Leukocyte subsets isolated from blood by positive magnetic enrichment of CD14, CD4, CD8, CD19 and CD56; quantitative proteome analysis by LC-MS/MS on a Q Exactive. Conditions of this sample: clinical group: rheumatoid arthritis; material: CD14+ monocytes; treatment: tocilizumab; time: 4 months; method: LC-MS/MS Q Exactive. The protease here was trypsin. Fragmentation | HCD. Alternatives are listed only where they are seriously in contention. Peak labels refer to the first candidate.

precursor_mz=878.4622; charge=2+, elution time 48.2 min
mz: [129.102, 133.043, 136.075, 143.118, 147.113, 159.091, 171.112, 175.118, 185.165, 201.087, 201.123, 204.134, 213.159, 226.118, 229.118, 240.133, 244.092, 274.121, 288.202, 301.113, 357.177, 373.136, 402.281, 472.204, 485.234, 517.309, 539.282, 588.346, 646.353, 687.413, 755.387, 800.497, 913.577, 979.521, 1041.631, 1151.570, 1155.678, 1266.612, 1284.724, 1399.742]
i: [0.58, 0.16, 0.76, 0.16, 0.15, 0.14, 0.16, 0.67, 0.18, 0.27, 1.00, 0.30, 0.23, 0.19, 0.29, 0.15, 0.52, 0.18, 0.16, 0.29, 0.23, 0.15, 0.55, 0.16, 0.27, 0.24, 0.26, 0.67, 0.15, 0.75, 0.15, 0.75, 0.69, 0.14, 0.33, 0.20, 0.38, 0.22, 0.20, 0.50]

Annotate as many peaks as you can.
[(201.123, "a2"), (687.413, "y6"), (800.497, "y7"), (913.577, "y8"), (588.346, "y5"), (175.118, "y1"), (402.281, "y3"), (244.092, "internal-QD"), (1399.742, "y12"), (1155.678, "y10"), (1041.631, "y9"), (229.118, "b2"), (485.234, "internal-ENQL"), (517.309, "y4"), (357.177, "b3"), (213.159, "internal-LV"), (1284.724, "y11"), (185.165, "internal-LV-CO"), (472.204, "b4"), (143.118, "internal-VA-CO"), (171.112, "internal-VA"), (373.136, "internal-QDE")]

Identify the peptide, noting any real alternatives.
1. DIQDENQLLVADVKR - 99%